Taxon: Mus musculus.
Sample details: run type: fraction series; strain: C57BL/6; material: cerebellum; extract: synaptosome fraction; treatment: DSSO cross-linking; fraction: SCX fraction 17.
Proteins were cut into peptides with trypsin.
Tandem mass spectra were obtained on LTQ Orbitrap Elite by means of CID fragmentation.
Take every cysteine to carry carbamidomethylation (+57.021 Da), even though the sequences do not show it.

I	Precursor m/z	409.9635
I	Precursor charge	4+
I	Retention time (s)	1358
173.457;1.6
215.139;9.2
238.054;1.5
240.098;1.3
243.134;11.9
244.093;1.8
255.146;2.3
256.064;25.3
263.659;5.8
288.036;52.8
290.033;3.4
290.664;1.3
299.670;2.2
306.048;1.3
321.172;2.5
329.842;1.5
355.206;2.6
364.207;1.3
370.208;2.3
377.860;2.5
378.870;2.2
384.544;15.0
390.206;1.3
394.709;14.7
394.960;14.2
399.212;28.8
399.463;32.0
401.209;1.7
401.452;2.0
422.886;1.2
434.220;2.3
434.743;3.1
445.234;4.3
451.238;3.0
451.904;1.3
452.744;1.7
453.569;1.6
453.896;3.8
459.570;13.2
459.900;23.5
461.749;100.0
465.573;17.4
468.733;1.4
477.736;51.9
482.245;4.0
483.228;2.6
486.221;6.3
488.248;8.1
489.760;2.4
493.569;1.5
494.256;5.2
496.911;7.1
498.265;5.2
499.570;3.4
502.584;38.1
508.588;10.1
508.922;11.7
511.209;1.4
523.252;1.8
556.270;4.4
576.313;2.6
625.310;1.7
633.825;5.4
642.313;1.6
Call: IEQDGVKPEDK(carb)AHK
Confidence in the match: favoured, 70%
Close rivals: IEQDGVKPEDKAHK(carb) [outside chance, 20%]
These differ only in where the modification sits.
Precursor neutral mass: 1635.825 Da
Matched peaks (first sequence):
m/z 355.206: y3
m/z 263.659: y4++
m/z 321.172: y5++
m/z 434.220: y7++
m/z 498.265: y8++
m/z 576.313: y10++
m/z 384.544: y10+++
m/z 633.825: y11++
m/z 422.886: y11+++
m/z 465.573: y12+++
m/z 508.588: y13+++
m/z 243.134: b2
m/z 486.221: b4
m/z 642.313: b6
m/z 556.270: b10++
m/z 255.146: y4-NH3++
m/z 489.760: y8-NH3++
m/z 625.310: y11-NH3++
m/z 215.139: a2
m/z 508.922: y13+++ isotope